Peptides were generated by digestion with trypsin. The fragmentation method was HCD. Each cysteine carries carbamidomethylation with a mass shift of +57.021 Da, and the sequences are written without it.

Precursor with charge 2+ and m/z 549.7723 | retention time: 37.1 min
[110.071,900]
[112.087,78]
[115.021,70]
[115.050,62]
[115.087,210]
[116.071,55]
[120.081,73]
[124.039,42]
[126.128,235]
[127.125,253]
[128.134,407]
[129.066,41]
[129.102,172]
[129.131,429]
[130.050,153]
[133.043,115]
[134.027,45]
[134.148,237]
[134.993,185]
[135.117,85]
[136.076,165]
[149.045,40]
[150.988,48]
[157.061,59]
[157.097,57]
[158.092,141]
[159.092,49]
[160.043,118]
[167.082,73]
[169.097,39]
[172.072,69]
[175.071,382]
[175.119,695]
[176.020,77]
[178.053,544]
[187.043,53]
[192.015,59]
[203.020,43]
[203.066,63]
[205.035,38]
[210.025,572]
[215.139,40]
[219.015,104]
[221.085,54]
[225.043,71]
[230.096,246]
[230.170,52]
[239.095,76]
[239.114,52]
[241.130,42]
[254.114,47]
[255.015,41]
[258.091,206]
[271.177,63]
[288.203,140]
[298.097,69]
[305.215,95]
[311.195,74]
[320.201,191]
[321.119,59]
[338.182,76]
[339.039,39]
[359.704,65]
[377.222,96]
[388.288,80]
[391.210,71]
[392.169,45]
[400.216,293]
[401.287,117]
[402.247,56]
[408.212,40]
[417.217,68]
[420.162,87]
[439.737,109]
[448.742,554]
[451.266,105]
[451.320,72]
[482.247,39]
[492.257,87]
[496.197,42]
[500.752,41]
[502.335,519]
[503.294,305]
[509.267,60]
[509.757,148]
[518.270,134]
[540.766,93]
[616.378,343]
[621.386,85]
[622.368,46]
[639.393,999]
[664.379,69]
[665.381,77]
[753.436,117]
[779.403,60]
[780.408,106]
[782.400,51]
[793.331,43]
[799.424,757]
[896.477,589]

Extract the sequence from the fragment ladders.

The neutral mass of the precursor (m/z 549.7723, 2+) is 1097.530 Da.

y ions read from the C-terminal end; the starting point is water plus a proton (19.018):
y1 175.119: +156.101 = R
y2 288.203: +113.084 = L/I
y3 401.287: +113.084 = L/I
y4 502.335: +101.048 = T
y5 639.393: +137.058 = H
y6 799.424: +160.031 = C(+57.02)
y7 896.477: +97.053 = P
From the last y ion to the whole peptide (MH+): 202.06 = perhaps A + M, or D + S (order unknown)

Combined: [gap 202.06]PCHTLLR. These steps give only the mass of each gap. Each L may be isoleucine.

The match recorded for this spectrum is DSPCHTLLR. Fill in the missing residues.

202.06 Da is DS, whose residues add up to 202.059.
The whole peptide comes to 1097.529 Da, against 1097.530 measured.

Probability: 99%
Peaks accounted for: [(110.071, "H immonium"), (112.087, "R-NH3 immonium"), (133.043, "C(cam) immonium"), (158.092, "y1-NH3"), (175.071, "a2"), (175.119, "y1"), (203.066, "b2"), (215.139, "internal TL"), (230.096, "internal PC-CO"), (239.114, "internal HT"), (258.091, "internal PC"), (271.177, "y2-NH3"), (288.203, "y2"), (298.097, "internal CH"), (311.195, "y5-H2O++"), (320.201, "y5++"), (391.210, "y6-H2O++"), (400.216, "y6++"), (401.287, "y3"), (439.737, "y7-H2O++"), (448.742, "y7++"), (492.257, "y8++"), (496.197, "internal PCHT"), (502.335, "y4"), (540.766, "p-H2O++"), (621.386, "y5-H2O"), (622.368, "y5-NH3"), (639.393, "y5"), (782.400, "y6-NH3"), (793.331, "b7-H2O"), (799.424, "y6"), (896.477, "y7")]